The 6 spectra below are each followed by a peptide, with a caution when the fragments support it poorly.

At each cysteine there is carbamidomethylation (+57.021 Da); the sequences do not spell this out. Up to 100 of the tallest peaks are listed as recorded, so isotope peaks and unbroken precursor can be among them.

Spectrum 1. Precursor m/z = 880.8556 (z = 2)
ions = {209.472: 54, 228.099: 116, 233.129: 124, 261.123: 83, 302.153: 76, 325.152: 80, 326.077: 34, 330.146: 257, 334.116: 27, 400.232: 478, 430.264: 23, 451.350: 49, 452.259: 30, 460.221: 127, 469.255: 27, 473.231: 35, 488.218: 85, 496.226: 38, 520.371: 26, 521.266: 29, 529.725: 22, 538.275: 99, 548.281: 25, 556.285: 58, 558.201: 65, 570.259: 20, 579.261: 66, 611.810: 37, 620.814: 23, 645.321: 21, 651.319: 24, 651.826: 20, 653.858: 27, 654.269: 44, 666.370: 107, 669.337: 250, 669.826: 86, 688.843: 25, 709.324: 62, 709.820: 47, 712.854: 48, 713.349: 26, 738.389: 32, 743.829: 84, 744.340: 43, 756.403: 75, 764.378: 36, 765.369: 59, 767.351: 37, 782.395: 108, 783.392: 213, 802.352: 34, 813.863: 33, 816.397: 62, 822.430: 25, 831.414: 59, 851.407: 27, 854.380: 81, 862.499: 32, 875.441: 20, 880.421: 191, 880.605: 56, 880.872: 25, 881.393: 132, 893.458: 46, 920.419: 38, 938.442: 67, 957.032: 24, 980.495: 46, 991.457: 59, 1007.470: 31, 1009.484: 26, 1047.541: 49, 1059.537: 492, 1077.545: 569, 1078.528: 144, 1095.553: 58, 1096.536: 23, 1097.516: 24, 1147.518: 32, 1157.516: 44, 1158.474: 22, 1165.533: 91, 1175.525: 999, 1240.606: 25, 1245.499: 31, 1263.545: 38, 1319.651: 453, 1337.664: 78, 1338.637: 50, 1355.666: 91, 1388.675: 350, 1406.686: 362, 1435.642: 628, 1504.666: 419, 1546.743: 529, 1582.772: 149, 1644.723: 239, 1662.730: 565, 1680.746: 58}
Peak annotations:
* 228.099 = b3-H3PO4
* 233.129 = internal PY-CO
* 261.123 = internal PY
* 325.152 = b4-H3PO4
* 326.077 = b3
* 400.232 = y3
* 469.255 = y4-H3PO4
* 488.218 = b5-H3PO4
* 496.226 = y8++
* 556.285 = y5-H3PO4
* 579.261 = y10-H2O++
* 620.814 = y11-H3PO4++
* 654.269 = y5
* 669.337 = y12-H3PO4++
* 709.324 = y12-H2O++
* 709.820 = y12-H2O++ isotope
* 712.854 = y13-H3PO4++
* 713.349 = y13-H3PO4++ isotope
* 756.403 = y7-H3PO4
* 767.351 = y6
* 854.380 = y7
* 880.872 = p++
* 893.458 = y8-H3PO4
* 980.495 = y9-H3PO4
* 991.457 = y8
* 1009.484 = b10-H3PO4
* 1077.545 = y10-H3PO4
* 1096.536 = b11-H3PO4
* 1157.516 = y10-H2O
* 1175.525 = y10
* 1240.606 = y11-H3PO4
* 1337.664 = y12-H3PO4
* 1435.642 = y12
* 1504.666 = y13-H2O
Ranking:
1. S[+79.9663]ASPYPSHSLSS[+79.9663]PQR (strong)
PTMs: phosphorylation on S1 and phosphorylation on S12 | Monoisotopic mass: 1759.6968 Da | Bonds covered: 7 of 14

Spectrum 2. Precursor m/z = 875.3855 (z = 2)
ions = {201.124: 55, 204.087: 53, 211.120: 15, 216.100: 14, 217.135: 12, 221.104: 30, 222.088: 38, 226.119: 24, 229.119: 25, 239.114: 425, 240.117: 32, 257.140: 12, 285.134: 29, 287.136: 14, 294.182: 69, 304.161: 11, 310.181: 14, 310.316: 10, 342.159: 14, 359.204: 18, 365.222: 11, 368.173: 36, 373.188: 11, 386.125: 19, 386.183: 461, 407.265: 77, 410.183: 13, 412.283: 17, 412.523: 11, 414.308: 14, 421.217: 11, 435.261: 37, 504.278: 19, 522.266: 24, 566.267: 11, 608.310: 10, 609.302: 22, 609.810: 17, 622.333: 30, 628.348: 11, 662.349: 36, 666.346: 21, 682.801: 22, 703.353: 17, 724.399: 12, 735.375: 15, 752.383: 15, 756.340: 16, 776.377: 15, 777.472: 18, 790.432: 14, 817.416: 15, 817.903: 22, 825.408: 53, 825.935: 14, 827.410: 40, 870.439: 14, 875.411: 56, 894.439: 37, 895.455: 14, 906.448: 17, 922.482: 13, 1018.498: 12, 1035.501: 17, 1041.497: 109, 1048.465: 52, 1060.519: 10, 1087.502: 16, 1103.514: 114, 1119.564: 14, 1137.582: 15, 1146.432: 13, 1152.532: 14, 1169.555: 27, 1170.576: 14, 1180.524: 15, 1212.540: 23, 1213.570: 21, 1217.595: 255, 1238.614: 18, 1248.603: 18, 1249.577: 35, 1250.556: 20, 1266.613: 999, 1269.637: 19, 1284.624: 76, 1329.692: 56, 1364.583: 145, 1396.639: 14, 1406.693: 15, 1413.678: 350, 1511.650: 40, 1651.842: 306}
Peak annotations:
* 201.124 = internal SI
* 211.120 = a2
* 221.104 = b2-H2O
* 226.119 = internal PQ
* 239.114 = b2
* 240.117 = b2 isotope
* 257.140 = internal HF-CO
* 285.134 = internal HF
* 287.136 = y2-NH3
* 304.161 = y2
* 368.173 = b3-H2O
* 373.188 = internal FPQ
* 386.183 = b3
* 504.278 = y4
* 662.349 = y6
* 682.801 = y11++
* 756.340 = y12++
* 825.408 = y7
* 894.439 = y8-H3PO4
* 895.455 = y8-H3PO4 isotope
* 1041.497 = y9-H3PO4
* 1169.555 = y10-H3PO4
* 1170.576 = y10-H3PO4 isotope
* 1266.613 = y11-H3PO4
* 1364.583 = y11
* 1413.678 = y12-H3PO4
* 1511.650 = y12
Ranking:
1. THFPQFS[+79.9663]YSASIRE (very strong)
PTMs: phosphorylation on S7 | Monoisotopic mass: 1748.7560 Da | Bonds covered: 6 of 13 | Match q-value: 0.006

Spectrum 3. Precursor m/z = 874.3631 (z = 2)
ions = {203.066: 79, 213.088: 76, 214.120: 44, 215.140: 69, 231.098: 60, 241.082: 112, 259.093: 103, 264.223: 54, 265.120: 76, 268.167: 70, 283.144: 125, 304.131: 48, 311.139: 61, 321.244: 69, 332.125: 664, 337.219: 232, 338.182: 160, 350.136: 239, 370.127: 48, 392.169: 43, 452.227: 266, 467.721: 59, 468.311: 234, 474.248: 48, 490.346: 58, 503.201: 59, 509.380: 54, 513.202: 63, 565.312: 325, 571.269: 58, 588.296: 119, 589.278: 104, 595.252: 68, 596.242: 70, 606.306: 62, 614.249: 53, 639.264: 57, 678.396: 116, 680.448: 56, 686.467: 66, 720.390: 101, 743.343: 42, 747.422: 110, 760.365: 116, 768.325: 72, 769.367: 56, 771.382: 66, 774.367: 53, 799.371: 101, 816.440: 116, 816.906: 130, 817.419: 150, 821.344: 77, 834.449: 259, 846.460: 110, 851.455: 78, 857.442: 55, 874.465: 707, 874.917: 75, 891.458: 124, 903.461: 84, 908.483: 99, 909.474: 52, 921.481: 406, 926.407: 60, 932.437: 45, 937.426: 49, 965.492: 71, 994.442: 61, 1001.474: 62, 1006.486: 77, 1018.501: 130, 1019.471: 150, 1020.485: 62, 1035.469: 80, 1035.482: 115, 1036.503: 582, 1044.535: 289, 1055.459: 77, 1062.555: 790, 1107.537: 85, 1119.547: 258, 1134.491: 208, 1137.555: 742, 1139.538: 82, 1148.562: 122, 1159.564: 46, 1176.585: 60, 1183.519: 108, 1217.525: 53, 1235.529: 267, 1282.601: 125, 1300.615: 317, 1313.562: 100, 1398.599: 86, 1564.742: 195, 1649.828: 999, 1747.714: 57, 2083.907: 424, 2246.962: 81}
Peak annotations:
* 203.066 = b2
* 332.125 = b3-H2O
* 338.182 = y2
* 350.136 = b3
* 452.227 = y3
* 513.202 = b4
* 565.312 = y4
* 596.242 = b5-H2O
* 614.249 = b5
* 678.396 = y5
* 747.422 = y6-H3PO4
* 834.449 = y7-H3PO4
* 921.481 = y8-H3PO4
* 932.437 = y7
* 1019.471 = y8
* 1020.485 = y8 isotope
* 1036.503 = y9-H3PO4
* 1134.491 = y9
* 1137.555 = y10-H3PO4
* 1217.525 = y10-H2O
* 1235.529 = y10
* 1300.615 = y11-H3PO4
* 1398.599 = y11
* 1747.714 = p
Ranking:
1. DSFYTDSSS[+79.9663]ILNYR (strong)
2. DSFYTDSS[+79.9663]SILNYR (very weak)
The doubt is over which residue is modified.
PTMs: phosphorylation on S9 | Monoisotopic mass: 1746.7138 Da | Bonds covered: 10 of 13

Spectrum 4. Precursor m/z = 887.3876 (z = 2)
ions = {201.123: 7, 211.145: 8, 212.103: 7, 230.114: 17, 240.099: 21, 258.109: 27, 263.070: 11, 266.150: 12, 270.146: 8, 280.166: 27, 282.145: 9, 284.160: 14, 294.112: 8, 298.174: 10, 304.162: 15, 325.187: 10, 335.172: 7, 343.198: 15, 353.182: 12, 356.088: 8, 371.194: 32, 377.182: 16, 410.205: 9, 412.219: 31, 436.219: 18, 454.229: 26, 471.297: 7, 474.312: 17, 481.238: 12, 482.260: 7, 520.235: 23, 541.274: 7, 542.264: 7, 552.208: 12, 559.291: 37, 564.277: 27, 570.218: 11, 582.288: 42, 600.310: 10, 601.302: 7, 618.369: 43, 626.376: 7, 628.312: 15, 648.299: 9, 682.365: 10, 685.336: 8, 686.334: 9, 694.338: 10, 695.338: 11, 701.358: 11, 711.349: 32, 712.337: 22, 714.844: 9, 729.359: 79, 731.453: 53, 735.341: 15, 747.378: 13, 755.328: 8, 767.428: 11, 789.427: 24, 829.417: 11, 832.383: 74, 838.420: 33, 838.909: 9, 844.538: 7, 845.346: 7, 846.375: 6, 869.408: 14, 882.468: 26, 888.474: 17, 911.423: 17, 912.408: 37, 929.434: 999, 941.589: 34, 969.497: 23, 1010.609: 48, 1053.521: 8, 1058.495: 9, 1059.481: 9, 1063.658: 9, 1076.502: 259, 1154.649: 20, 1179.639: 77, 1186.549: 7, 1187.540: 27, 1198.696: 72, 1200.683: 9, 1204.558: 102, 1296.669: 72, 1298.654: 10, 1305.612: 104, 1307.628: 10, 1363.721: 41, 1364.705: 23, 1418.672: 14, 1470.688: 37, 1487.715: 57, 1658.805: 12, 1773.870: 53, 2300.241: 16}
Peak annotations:
* 212.103 = internal TQ-H2O
* 230.114 = internal TQ
* 258.109 = b3-H3PO4
* 282.145 = internal PPS
* 304.162 = y2
* 325.187 = internal LTQ-H2O
* 343.198 = internal LTQ
* 356.088 = b3
* 371.194 = b4-H3PO4
* 377.182 = internal TQF
* 410.205 = internal PPSQ
* 520.235 = y4
* 552.208 = b5-H2O
* 570.218 = b5
* 648.299 = y5
* 747.378 = b7-H3PO4
* 832.383 = y7
* 845.346 = b7
* 911.423 = y8-H2O
* 912.408 = y8-NH3
* 929.434 = y8
* 1058.495 = y9-H2O
* 1059.481 = y9-NH3
* 1076.502 = y9
* 1186.549 = y10-H2O
* 1187.540 = y10-NH3
* 1204.558 = y10
* 1305.612 = y11
* 1487.715 = y13-H3PO4
Ranking:
1. TSS[+79.9663]LTQFPPSQSEER (moderate)
2. TS[+79.9663]SLTQFPPSQSEER (very weak)
3. T[+79.9663]SSLTQFPPSQSEER (very weak)
The doubt is over which residue is modified.

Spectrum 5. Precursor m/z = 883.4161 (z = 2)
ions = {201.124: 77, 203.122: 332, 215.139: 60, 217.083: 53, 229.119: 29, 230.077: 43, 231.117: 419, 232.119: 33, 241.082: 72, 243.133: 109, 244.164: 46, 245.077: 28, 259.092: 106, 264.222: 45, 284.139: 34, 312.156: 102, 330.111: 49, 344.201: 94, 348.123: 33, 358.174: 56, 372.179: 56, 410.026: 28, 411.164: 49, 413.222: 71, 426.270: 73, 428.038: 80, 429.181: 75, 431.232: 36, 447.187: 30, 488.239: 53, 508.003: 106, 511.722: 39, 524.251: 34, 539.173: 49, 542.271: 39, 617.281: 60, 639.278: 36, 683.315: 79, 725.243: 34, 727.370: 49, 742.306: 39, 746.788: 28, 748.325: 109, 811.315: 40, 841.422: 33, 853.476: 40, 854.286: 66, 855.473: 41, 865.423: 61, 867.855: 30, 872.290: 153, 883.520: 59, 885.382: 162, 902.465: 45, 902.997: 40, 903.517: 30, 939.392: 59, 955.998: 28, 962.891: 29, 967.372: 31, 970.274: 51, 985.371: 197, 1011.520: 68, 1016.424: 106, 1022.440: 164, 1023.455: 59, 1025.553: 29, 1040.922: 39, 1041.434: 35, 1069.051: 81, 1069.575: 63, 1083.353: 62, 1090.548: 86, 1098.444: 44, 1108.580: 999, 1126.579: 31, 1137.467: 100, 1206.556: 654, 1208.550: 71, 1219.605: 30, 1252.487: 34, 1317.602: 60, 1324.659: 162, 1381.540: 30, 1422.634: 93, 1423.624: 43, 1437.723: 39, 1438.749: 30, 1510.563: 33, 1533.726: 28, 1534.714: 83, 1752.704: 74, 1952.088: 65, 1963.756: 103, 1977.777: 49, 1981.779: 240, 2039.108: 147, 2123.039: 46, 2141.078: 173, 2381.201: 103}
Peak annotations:
* 201.124 = internal IS
* 203.122 = a2
* 217.083 = internal SE
* 229.119 = internal DI
* 231.117 = b2
* 232.119 = b2 isotope
* 244.164 = y2
* 344.201 = b3
* 411.164 = y3
* 413.222 = b4-H2O
* 426.270 = y4-H3PO4
* 431.232 = b4
* 524.251 = y4
* 542.271 = b5-H2O
* 639.278 = y5
* 683.315 = internal PGLNWD
* 727.370 = y6-H3PO4
* 841.422 = y7-H3PO4
* 939.392 = y7
* 1011.520 = y9-H3PO4
* 1108.580 = y10-H3PO4
* 1206.556 = y10
* 1317.602 = y11-H2O
* 1324.659 = y12-H3PO4
* 1422.634 = y12
* 1423.624 = y12 isotope
* 1437.723 = y13-H3PO4
* 1438.749 = y13-H3PO4 isotope
Ranking:
1. MVISEPGLNWDIS[+79.9663]PK (very strong)
PTMs: phosphorylation on S13 | Monoisotopic mass: 1764.8158 Da | Bonds covered: 9 of 14 | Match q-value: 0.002

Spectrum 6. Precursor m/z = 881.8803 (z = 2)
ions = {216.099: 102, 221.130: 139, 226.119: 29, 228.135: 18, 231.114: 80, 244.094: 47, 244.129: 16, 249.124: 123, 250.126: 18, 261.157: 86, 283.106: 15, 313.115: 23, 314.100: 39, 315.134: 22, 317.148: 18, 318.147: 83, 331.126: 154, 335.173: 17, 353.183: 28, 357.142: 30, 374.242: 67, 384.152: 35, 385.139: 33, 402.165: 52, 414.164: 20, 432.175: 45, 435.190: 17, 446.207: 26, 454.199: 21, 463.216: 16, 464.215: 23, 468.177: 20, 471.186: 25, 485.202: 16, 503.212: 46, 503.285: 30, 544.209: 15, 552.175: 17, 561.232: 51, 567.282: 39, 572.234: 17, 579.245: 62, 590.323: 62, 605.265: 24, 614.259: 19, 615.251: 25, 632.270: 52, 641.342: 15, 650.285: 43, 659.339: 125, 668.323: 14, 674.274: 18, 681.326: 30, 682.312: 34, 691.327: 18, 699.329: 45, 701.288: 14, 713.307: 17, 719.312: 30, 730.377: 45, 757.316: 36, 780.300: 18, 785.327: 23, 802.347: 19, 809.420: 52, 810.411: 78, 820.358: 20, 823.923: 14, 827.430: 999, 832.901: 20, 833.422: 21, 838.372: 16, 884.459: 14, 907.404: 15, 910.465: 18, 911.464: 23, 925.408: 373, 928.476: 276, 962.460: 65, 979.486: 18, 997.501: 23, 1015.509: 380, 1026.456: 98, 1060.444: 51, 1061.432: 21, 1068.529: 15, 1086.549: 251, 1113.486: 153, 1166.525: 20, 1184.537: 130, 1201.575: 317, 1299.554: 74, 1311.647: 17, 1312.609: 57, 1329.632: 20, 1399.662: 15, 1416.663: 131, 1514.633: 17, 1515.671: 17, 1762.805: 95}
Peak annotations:
* 216.099 = internal SQ
* 221.130 = a2
* 228.135 = internal LN
* 231.114 = b2-H2O
* 244.094 = internal QD
* 244.129 = y2-NH3
* 249.124 = b2
* 250.126 = b2 isotope
* 261.157 = y2
* 313.115 = internal SQD-H2O
* 315.134 = internal QDA
* 317.148 = internal TSQ
* 318.147 = b3-H2O
* 331.126 = internal SQD
* 374.242 = y3
* 402.165 = internal SQDA
* 432.175 = internal TSQD
* 446.207 = b4-H2O
* 454.199 = y8-H2O++
* 464.215 = b4
* 503.285 = y4
* 552.175 = internal PAS[+79.9663]SE
* 561.232 = b5-H2O
* 579.245 = b5
* 590.323 = y5
* 632.270 = b6-H2O
* 650.285 = b6
* 659.339 = y6-H3PO4
* 719.312 = b7-H2O
* 730.377 = y7-H3PO4
* 757.316 = y6
* 820.358 = b8-H2O
* 827.430 = y8-H3PO4
* 832.901 = p-H3PO4++
* 838.372 = b8
* 907.404 = y8-H2O
* 925.408 = y8
* 928.476 = y9-H3PO4
* 1015.509 = y10-H3PO4
* 1026.456 = y9
* 1086.549 = y11-H3PO4
* 1113.486 = y10
* 1166.525 = y11-H2O
* 1184.537 = y11
* 1201.575 = y12-H3PO4
* 1299.554 = y12
* 1329.632 = y13-H3PO4
* 1416.663 = y14-H3PO4
* 1514.633 = y14
Ranking:
1. FTSQDASTPAS[+79.9663]SELNK (strong)
2. FTSQDASTPASS[+79.9663]ELNK (very weak)
The doubt is over which residue is modified.
PTMs: phosphorylation on S11 | Monoisotopic mass: 1761.7458 Da | Bonds covered: 11 of 15 | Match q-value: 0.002

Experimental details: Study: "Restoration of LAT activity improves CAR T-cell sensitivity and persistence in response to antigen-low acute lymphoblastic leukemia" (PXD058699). The sample comes from Homo sapiens. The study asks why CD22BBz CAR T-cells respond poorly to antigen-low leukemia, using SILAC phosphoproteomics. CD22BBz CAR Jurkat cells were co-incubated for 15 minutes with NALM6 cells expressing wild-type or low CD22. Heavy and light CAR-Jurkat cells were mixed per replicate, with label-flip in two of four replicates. Proteolytic enzyme: trypsin. The data come from Q Exactive HF-X. The peak lists were processed by MaxQuant, which moves fragments of known charge to their 1+ m/z.